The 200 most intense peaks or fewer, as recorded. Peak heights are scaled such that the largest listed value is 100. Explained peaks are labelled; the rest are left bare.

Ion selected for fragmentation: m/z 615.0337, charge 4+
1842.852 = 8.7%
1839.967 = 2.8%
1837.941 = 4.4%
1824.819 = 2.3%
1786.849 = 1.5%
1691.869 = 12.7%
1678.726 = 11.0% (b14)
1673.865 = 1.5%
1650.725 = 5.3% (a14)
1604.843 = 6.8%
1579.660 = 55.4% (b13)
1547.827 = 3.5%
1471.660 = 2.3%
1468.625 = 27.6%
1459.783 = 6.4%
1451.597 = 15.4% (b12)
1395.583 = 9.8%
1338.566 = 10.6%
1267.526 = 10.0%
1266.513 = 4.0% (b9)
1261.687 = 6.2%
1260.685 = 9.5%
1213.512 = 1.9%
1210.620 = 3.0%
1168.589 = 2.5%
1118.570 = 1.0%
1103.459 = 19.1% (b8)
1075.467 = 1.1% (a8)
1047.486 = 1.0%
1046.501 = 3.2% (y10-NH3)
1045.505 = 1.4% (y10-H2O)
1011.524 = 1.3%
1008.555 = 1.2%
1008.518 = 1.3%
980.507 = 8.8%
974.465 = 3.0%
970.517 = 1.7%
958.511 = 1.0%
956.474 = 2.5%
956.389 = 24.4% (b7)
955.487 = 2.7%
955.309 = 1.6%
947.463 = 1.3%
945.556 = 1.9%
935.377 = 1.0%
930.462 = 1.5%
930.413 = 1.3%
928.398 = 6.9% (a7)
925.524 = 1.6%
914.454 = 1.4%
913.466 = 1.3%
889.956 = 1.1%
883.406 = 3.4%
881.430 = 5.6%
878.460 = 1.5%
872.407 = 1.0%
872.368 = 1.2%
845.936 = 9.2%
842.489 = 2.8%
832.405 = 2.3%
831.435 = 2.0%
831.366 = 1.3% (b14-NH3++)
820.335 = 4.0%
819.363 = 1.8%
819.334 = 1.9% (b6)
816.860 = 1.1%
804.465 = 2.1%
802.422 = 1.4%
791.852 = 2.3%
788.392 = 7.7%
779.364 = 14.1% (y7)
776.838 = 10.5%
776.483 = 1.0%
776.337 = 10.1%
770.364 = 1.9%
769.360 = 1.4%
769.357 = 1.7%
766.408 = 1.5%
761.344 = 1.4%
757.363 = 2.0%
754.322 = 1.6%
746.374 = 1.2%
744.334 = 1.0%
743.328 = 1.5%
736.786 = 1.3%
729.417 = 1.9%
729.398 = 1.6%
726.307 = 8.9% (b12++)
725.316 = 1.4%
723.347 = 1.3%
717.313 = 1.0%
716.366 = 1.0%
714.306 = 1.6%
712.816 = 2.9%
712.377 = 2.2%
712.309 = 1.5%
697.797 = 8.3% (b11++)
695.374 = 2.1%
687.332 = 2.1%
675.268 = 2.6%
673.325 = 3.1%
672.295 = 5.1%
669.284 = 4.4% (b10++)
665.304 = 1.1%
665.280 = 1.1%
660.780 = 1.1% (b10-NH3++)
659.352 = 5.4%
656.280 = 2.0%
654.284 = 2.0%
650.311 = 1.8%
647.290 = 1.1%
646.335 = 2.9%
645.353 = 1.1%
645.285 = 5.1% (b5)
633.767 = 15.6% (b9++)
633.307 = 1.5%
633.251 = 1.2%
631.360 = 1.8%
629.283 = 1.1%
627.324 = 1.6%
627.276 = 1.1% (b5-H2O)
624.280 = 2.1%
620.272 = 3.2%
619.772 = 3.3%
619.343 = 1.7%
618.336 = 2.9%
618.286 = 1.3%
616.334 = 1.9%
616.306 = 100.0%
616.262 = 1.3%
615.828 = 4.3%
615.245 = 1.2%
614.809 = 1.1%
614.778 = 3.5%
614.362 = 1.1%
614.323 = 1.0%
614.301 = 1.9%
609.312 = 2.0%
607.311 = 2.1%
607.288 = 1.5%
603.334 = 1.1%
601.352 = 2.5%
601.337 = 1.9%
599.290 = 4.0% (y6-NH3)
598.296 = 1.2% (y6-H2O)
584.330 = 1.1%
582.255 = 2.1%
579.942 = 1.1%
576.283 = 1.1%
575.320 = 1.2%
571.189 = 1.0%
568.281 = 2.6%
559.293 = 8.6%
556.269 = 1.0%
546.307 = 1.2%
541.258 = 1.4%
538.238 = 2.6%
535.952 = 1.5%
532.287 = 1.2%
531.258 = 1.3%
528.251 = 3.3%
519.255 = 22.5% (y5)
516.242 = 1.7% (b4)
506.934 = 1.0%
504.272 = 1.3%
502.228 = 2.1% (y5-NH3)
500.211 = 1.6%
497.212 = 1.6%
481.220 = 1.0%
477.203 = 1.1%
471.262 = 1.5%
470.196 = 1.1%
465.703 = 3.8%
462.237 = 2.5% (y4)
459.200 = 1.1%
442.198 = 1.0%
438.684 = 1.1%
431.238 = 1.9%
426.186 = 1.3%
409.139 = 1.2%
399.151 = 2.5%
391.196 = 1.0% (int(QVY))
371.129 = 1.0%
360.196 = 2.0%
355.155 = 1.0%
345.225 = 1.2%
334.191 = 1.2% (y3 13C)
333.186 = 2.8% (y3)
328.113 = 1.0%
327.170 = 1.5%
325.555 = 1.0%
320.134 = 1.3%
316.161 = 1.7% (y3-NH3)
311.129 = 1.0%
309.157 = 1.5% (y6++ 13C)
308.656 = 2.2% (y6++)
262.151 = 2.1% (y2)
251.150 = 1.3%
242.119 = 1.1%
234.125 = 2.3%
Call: TREEEC[Propionamide]HFYAGGQVYPGEASR
Posterior probability: 99%
Alternatives: none
Mods: propionamide on C6
Formula: C105H153N31O36S
Theoretical neutral mass: 2456.0815 Da
Precursor error: +9.8 ppm
Backbone bonds with an ion: 16 of 20
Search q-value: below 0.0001
Protein: Peroxiredoxin-4 (PRDX4, Q13162)
Taxon: Homo sapiens
Stretches of unproven order: T1-E4, S20-R21

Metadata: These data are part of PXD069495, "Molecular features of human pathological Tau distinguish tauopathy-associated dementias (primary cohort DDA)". The sample is from Homo sapiens. Experimental condition: material: cerebral cortex; clinical group: chronic traumatic encephalopathy; extract: sarkosyl-insoluble fraction. Digestion of the proteins employed trypsin. MS used: timsTOF Pro.